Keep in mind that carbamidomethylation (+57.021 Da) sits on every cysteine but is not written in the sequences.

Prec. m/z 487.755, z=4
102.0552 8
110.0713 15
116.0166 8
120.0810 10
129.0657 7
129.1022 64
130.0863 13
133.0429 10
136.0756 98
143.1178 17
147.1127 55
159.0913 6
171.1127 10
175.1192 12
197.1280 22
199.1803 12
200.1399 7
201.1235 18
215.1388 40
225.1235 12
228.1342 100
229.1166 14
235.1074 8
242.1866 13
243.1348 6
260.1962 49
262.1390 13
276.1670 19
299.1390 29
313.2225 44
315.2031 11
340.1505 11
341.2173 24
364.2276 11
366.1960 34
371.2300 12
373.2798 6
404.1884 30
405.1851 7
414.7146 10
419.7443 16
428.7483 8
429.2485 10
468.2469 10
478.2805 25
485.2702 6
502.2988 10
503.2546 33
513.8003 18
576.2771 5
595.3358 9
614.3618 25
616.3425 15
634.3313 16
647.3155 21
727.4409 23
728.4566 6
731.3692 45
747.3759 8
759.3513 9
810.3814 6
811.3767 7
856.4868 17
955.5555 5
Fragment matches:
- y1 +K, 147.11
- y3 +PA, 315.20
- y4 +N, 429.25
- y6 +GK, 614.36
- y7 +L, 727.44
- y7^2+, 364.23
- y8 +E, 856.49
- y8^2+, 428.75
- y9 +V, 955.56
- y9^2+, 478.28
- y10^2+ +A, 513.80
- y11^2+ +Y, 595.34
- b2 +KL, 242.19
- b3 +E, 371.23
- b4 +N, 485.27
- b4^2+, 243.13
- b6 +CN, 759.35
- y1-H2O, 129.10
- y1-NH3, 130.09
- y2-H2O, 200.14
- y2-NH3, 201.12
- y8-H2O^2+, 419.74
- b4-NH3, 468.25
- imm. E, 102.06
- imm. C(cam), 133.04
- imm. Y, 136.08
Sequences that fit:
#1 KLENCNYAVELGKNPAK - very strong, 99%
Formula: C84H138N24O27S | Monoisotopic mass: 1946.9884 Da | Backbone bonds with an ion: 12 of 16 | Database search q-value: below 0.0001 | Species: Mus musculus | Measured neutral mass: 1946.991 Da | Order taken from the database: K1-L2, C5-N6, G12-K13, P15-A16

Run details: Sample: Mus musculus. Sample conditions: genotype: wild type; material: kidney; extract: integral membrane fraction (carbonate-extracted); time: adult. Digestion was done with trypsin.